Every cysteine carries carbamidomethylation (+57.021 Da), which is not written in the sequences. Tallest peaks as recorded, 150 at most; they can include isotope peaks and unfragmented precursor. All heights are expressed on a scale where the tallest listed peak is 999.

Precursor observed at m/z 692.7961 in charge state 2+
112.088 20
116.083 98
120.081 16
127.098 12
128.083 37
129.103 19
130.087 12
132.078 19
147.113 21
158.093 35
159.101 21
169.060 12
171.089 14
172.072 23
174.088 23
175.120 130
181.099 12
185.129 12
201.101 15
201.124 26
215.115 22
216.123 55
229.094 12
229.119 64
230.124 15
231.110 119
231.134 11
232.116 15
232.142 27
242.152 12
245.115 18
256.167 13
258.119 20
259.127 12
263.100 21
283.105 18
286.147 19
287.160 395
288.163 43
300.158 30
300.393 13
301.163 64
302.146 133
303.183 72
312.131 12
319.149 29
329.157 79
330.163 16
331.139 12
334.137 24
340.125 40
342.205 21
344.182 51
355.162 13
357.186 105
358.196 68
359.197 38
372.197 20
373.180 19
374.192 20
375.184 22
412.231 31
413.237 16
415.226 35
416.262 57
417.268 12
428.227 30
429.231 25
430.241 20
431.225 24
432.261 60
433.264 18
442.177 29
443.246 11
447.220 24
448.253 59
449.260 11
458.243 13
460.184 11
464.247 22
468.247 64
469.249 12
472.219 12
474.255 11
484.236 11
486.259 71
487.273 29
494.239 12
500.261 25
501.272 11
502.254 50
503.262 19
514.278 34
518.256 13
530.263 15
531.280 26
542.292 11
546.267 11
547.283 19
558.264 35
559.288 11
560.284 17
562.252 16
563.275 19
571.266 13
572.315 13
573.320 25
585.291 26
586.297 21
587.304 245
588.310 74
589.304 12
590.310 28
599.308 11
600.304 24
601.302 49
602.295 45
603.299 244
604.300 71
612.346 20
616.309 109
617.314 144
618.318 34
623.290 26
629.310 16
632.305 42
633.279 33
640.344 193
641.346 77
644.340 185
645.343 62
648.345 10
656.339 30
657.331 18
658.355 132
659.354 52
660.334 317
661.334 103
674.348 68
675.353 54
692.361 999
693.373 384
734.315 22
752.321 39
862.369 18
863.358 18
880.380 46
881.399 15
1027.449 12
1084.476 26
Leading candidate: EGNGFQEETW[Dioxidation]R (40%) or something else (60%)
Measured neutral mass: 1383.578 Da
Fragment matches: 112.09 imm. R-NH3, 120.08 imm. F, 158.09 y1-NH3, 169.06 b2-H2O, 175.12 y1, 283.11 b3-H2O, 340.13 b4-H2O, 494.24 y3, 623.29 y4, 734.32 y5-H2O, 752.32 y5, 862.37 y6-H2O, 863.36 y6-NH3, 880.38 y6, 1027.45 y7, 1084.48 y8

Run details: The sample analysed here came from Homo sapiens. The protease here was trypsin. Which instrument and fragmentation? Q Exactive and HCD.